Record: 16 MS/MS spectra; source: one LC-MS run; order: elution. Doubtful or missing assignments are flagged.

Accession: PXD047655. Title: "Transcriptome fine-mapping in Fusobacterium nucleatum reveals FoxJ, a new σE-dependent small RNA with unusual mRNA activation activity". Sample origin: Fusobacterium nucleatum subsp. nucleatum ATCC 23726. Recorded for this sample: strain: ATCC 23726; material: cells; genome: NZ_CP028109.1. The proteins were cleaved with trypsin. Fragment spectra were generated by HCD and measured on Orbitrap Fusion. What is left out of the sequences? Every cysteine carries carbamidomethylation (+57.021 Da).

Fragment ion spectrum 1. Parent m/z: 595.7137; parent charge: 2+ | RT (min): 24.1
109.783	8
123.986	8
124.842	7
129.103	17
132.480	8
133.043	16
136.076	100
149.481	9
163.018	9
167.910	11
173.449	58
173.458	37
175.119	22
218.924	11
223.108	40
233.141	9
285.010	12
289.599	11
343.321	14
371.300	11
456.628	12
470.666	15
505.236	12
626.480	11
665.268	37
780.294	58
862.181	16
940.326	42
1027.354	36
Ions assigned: 175.119 is y1, 505.236 is y4, 665.268 is y5, 780.294 is y6, 940.326 is y7, 470.666 is y7++, 1027.354 is y8, 223.108 is a2, 133.043 is imm. C(cam), 136.076 is imm. Y
Proposed peptide: YSCDCNSER
Chance of being right: 99%
Next best: none found
Share of listed intensity explained: 57%
Neutral mass: 1189.413 Da

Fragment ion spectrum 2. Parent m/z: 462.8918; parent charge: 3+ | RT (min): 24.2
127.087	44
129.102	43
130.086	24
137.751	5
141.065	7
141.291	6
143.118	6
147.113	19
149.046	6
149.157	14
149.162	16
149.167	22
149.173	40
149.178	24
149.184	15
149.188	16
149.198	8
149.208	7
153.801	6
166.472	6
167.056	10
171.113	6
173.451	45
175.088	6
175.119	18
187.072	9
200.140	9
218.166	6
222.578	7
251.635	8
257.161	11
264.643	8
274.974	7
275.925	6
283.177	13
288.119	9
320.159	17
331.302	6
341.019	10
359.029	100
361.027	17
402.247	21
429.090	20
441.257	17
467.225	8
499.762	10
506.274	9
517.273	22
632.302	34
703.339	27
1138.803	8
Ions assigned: nothing assigned
Proposed peptide: no peptide assigned
Neutral mass: 1385.654 Da

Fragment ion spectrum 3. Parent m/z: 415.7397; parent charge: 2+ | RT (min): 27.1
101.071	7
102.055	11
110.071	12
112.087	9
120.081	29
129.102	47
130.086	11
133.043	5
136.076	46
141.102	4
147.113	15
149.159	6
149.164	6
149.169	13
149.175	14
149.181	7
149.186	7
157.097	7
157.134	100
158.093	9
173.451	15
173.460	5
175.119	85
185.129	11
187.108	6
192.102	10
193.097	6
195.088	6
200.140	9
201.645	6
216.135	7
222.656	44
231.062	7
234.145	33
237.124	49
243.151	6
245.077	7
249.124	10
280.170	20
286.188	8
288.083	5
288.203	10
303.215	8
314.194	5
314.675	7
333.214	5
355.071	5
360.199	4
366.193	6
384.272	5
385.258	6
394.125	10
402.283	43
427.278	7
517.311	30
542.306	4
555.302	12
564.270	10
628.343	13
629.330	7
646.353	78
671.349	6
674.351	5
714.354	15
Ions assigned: 175.119 is y1, 303.215 is y2, 402.283 is y3, 517.311 is y4, 646.353 is y5, 185.129 is b2, 158.093 is y1-NH3, 286.188 is y2-NH3, 384.272 is y3-H2O, 385.258 is y3-NH3, 628.343 is y5-H2O, 629.330 is y5-NH3, 314.675 is y5-H2O++, 157.134 is a2, 102.055 is imm. E, 112.087 is imm. R-NH3
Proposed peptide: AIEDVKR
Chance of being right: 95%
Next best: none found
Share of listed intensity explained: 42%
Neutral mass: 829.465 Da

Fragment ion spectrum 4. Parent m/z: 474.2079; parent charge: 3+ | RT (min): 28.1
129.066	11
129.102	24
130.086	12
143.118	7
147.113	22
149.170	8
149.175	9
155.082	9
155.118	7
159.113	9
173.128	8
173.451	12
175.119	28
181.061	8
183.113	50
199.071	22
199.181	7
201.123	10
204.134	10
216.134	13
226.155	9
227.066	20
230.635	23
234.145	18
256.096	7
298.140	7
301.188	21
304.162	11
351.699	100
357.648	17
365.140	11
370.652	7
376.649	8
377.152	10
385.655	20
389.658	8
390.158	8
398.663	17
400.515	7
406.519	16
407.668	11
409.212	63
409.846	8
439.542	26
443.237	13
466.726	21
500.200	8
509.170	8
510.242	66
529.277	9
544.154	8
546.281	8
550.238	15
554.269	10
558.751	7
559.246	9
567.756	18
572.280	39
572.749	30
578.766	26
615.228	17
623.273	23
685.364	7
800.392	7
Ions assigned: nothing assigned
Proposed peptide: no reliable match
Neutral mass: 1419.602 Da

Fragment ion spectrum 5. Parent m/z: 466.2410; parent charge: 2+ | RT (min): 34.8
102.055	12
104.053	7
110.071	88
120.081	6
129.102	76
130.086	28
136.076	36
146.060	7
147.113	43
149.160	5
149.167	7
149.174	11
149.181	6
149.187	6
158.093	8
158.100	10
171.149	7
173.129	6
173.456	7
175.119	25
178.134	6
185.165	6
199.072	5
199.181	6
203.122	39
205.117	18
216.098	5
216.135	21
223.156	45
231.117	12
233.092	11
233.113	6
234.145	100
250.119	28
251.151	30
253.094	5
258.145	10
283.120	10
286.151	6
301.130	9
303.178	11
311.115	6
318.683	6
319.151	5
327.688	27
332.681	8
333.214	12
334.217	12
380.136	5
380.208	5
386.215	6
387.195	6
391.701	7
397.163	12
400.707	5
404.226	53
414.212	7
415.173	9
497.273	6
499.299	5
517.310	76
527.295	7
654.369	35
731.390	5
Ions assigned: 175.119 is y1, 303.178 is y3, 404.226 is y4, 517.310 is y5, 654.369 is y6, 327.688 is y6++, 415.173 is b3, 158.093 is y1-NH3, 286.151 is y3-NH3, 386.215 is y4-H2O, 387.195 is y4-NH3, 499.299 is y5-H2O, 318.683 is y6-H2O++, 400.707 is y7-NH3++, 397.163 is b3-H2O, 250.119 is a2, 414.212 is internal YHL, 110.071 is imm. H, 136.076 is imm. Y
Proposed peptide: NYHLTGAR
Chance of being right: 90%
Next best: none found
Share of listed intensity explained: 40%
Neutral mass: 930.467 Da

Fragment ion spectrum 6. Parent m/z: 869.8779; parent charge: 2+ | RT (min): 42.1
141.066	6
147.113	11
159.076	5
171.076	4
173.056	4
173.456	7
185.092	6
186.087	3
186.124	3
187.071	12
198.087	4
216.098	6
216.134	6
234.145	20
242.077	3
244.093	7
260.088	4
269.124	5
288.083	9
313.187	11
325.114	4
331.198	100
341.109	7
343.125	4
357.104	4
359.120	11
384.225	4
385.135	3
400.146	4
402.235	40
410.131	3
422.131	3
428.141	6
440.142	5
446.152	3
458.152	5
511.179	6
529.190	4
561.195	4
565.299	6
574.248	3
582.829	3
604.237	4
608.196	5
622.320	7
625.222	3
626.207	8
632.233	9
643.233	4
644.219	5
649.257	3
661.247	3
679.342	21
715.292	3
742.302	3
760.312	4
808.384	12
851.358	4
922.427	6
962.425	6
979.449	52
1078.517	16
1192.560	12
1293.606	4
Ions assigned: nothing assigned
Proposed peptide: no peptide assigned
Neutral mass: 1737.741 Da

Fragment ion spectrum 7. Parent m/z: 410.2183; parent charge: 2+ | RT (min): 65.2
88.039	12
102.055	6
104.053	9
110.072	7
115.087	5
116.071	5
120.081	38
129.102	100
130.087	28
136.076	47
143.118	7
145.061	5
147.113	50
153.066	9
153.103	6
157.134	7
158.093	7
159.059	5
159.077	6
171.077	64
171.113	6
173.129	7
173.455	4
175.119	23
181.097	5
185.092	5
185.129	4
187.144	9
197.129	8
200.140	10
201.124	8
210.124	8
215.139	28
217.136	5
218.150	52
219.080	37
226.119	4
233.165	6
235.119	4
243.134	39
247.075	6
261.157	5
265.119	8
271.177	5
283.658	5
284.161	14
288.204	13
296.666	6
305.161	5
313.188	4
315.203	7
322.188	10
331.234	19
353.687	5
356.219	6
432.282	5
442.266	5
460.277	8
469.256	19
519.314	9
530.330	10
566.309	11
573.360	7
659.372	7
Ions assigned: 147.113 is y1, 218.150 is y2, 331.234 is y3, 460.277 is y4, 573.360 is y5, 247.075 is b2, 129.102 is y1-H2O, 130.087 is y1-NH3, 200.140 is y2-H2O, 201.124 is y2-NH3, 442.266 is y4-H2O, 88.039 is a1, 219.080 is a2, 356.219 is internal LEI, 102.055 is imm. E, 104.053 is imm. M
Proposed peptide: DMLEIAK
Chance of being right: 90%
Next best: none found
Share of listed intensity explained: 41%
Neutral mass: 818.422 Da

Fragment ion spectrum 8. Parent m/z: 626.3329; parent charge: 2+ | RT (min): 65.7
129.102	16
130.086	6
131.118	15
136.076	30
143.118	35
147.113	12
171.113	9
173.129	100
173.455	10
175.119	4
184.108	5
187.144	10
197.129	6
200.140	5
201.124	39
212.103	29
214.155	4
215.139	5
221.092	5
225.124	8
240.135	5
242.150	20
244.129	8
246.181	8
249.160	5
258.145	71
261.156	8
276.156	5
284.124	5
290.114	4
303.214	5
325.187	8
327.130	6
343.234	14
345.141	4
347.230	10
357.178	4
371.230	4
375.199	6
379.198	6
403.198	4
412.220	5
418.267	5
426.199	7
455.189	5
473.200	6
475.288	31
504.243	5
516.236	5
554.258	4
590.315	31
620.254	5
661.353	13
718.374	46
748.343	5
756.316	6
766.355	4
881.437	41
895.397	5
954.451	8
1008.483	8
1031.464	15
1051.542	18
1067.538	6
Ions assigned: nothing assigned
Proposed peptide: no reliable match
Neutral mass: 1250.651 Da

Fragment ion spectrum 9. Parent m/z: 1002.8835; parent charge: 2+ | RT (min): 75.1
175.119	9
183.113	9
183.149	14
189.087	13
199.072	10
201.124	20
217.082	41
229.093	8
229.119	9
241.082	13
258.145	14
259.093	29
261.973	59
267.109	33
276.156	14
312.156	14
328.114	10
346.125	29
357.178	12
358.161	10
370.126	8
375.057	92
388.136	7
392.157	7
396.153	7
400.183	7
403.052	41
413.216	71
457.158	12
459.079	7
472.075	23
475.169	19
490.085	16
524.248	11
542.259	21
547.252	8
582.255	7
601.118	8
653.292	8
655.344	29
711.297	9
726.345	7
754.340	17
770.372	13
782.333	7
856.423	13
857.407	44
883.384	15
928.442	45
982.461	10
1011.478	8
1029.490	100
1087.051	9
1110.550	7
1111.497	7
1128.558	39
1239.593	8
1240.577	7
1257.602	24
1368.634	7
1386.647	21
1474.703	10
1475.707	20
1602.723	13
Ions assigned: nothing assigned
Proposed peptide: not identified
Neutral mass: 2003.752 Da

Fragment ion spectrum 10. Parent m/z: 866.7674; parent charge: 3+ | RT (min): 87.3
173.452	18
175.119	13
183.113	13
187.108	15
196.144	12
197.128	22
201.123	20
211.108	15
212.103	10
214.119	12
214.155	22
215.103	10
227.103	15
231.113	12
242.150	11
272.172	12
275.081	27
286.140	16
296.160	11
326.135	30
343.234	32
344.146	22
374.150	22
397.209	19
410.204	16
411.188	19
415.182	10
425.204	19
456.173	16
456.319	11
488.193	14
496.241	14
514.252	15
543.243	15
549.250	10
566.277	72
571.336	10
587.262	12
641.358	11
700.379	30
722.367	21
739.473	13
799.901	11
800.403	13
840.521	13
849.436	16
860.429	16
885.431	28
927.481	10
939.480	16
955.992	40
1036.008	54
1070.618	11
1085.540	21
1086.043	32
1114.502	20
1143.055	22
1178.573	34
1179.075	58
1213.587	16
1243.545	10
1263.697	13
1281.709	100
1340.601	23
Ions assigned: nothing assigned
Proposed peptide: none found
Neutral mass: 2597.280 Da

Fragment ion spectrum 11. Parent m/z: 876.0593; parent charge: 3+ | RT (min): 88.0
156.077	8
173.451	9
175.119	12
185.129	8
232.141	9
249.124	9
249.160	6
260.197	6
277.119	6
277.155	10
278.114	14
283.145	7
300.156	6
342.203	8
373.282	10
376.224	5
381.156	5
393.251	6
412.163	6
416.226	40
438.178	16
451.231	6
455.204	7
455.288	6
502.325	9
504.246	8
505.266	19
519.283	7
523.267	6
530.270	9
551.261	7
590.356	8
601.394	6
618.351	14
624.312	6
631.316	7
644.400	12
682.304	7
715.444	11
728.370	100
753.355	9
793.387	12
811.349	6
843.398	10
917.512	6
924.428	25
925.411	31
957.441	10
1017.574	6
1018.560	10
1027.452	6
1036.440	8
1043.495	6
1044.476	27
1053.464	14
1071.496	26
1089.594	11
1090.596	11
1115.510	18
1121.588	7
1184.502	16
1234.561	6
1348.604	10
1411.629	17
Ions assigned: nothing assigned
Proposed peptide: no confident match
Neutral mass: 2625.156 Da

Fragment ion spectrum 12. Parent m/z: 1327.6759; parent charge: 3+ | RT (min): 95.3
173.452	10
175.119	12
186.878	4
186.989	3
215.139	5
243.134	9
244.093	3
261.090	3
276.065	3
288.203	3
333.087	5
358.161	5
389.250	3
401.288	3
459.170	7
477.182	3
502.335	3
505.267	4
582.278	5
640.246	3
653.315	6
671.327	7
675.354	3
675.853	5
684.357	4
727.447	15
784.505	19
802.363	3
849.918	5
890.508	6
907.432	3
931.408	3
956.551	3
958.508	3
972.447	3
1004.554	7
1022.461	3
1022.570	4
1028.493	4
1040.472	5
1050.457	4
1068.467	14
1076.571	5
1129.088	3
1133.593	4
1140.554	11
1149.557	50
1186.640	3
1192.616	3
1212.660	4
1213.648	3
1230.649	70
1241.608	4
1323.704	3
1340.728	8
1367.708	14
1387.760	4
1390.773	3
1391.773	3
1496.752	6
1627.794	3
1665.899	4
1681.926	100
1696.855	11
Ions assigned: nothing assigned
Proposed peptide: none found
Neutral mass: 3980.006 Da

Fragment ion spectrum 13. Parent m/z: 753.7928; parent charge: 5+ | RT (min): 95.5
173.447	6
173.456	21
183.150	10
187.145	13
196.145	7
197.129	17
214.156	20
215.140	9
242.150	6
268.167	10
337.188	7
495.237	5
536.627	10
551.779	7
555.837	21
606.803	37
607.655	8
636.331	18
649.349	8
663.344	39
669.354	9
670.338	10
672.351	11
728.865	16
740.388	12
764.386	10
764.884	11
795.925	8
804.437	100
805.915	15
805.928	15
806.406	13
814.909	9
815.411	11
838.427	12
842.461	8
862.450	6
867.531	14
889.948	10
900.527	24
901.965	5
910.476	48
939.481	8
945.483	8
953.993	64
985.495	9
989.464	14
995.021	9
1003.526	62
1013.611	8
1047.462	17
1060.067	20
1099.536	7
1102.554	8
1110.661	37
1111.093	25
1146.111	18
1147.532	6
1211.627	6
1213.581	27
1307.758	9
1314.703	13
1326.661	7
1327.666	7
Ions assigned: 1314.703 is y12, 804.437 is y14++, 536.627 is y14+++, 910.476 is y16++, 953.993 is y17++, 636.331 is y17+++, 1003.526 is y18++, 669.354 is y18+++, 1060.067 is y19++, 1146.111 is y21++, 1211.627 is y22++, 242.150 is b2, 672.351 is b13++, 649.349 is y12-NH3++, 795.925 is y14-NH3++, 901.965 is y16-NH3++, 945.483 is y17-NH3++, 995.021 is y18-NH3++, 670.338 is b6-NH3, 838.427 is b8-NH3, 985.495 is b9-NH3, 1099.536 is b11-NH3, 1213.581 is b12-NH3, 606.803 is b12-H2O++, 1326.661 is b13-NH3, 663.344 is b13-H2O++, 728.865 is b14-H2O++, 764.386 is b15-H2O++, 814.909 is b16-H2O++, 214.156 is a2, 187.145 is internal TI-CO, 197.129 is internal TI-H2O, 215.140 is internal TI, 764.884 is b15-H2O++ 13C, 815.411 is b16-H2O++ 13C, 1327.666 is b13-NH3 13C
Proposed peptide: QLGMTRPAFGGNLMATIVSPDHRPQMATVRPGVMK
Chance of being right: 90%
Next best: none found
Share of listed intensity explained: 66%
Neutral mass: 3763.928 Da

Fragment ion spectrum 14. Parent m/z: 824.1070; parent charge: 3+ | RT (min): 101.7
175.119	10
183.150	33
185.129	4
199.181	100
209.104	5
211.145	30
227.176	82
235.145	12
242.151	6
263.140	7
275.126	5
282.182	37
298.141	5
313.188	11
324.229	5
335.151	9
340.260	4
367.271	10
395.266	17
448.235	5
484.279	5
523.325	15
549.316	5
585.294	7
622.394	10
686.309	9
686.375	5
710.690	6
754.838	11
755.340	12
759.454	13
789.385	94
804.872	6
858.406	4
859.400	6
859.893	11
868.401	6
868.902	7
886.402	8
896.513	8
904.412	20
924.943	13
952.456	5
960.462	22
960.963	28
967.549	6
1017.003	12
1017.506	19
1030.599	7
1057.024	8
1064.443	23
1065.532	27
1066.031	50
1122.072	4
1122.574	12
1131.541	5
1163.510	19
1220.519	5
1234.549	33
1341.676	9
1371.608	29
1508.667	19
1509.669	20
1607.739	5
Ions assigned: nothing assigned
Proposed peptide: unidentified
Neutral mass: 2469.299 Da

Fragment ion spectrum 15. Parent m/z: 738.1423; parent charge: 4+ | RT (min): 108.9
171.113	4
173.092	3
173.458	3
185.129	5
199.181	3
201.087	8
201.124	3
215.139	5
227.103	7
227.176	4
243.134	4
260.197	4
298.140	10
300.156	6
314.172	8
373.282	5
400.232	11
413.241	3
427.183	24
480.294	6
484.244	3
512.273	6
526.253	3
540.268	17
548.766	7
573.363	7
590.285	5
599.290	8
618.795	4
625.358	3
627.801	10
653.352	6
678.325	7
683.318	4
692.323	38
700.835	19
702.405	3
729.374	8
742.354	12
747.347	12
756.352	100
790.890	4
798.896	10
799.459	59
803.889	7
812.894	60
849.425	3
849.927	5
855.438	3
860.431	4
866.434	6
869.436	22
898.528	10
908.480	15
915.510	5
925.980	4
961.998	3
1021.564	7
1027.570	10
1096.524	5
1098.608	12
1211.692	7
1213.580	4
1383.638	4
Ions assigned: nothing assigned
Proposed peptide: none found
Neutral mass: 2948.540 Da
Some peaks fit a peptide that may have been co-isolated: GRVLGMDHTETGEQLLLAEVPEAEILK (4+), giving 260.197 is y2, 373.282 is y3, 573.363 is y5, 702.405 is y6, 729.374 is b7, 799.459 is y7, 866.434 is b8, 898.528 is y8, 1027.570 is y9, 1096.524 is b10, 1098.608 is y10, 1211.692 is y11, 1383.638 is b13

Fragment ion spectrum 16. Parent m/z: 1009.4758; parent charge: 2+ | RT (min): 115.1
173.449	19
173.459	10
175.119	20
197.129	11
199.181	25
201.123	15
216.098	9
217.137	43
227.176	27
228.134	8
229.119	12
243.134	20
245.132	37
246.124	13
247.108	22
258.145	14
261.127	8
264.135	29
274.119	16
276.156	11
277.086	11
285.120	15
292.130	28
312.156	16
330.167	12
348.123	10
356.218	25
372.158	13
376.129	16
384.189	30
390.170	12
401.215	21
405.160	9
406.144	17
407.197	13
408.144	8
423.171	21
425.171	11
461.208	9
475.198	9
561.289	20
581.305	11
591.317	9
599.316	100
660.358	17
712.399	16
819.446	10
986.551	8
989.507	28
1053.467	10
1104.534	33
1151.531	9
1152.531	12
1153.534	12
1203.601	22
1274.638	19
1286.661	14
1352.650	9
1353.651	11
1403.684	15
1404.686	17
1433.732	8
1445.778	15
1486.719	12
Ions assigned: nothing assigned
Proposed peptide: unidentified
Neutral mass: 2016.937 Da
Some peaks fit a peptide that may have been co-isolated: ILELM[Oxidation]EAVDNYIPTPER (2+), giving 175.119 is y1, 227.176 is b2, 356.218 is b3, 401.215 is y3, 599.316 is y5, 712.399 is y6, 989.507 is y8, 1104.534 is y9, 1203.601 is y10, 1274.638 is y11, 1403.684 is y12